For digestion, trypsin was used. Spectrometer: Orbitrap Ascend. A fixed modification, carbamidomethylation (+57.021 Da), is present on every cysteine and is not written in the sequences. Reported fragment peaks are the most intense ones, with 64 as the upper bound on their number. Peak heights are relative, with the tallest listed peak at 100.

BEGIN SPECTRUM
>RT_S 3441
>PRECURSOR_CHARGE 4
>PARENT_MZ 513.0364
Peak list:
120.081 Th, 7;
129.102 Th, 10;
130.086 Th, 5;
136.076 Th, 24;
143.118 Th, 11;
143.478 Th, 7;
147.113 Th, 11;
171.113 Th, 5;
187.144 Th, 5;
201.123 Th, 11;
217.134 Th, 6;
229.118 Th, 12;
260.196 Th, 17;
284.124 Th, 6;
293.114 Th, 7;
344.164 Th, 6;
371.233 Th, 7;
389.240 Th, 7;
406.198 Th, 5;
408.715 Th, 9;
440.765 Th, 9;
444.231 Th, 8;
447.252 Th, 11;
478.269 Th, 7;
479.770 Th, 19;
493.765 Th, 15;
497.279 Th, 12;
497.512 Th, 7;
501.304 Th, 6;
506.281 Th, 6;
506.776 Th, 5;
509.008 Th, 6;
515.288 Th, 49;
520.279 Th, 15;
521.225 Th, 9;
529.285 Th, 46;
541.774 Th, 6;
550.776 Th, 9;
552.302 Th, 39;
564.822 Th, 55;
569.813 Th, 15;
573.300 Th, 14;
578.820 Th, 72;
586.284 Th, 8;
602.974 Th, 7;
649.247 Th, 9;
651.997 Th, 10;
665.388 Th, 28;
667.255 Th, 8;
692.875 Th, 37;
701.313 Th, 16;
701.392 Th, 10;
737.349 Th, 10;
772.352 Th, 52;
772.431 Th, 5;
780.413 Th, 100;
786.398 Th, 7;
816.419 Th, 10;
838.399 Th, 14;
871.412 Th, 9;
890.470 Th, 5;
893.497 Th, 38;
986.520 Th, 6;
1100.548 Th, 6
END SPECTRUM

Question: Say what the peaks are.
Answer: 147.113 y1 +K; 260.196 y2 +L; 389.240 y3 +E; 552.302 y4 +Y; 665.388 y5 +L; 780.413 y6 +D; 893.497 y7 +I; 447.252 y7^2+; 573.300 b5; 701.392 b6 +K; 816.419 b7 +D; 408.715 b7^2+; 986.520 b9 +GI; 493.765 b9^2+; 529.285 b10^2+ +A; 578.820 b11^2+ +V; 692.875 b13^2+ +ID; 129.102 y1-H2O; 130.086 y1-NH3; 520.279 b10-H2O^2+; 569.813 b11-H2O^2+; 143.118 internal GI-CO; 171.113 internal GI; 201.123 internal IS; 229.118 internal ID; 293.114 internal YE; 406.198 internal LYE; 521.225 internal DLYE; 136.076 imm. Y

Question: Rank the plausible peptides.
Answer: {"RTISDKDGIAVIDLYELK": "99%"}
Probably mixed in: DSVSDYVADYFEK, charge 3, m/z 513.23; its peaks: 586.284 y4; 667.255 b6; 701.313 y5; 772.352 y6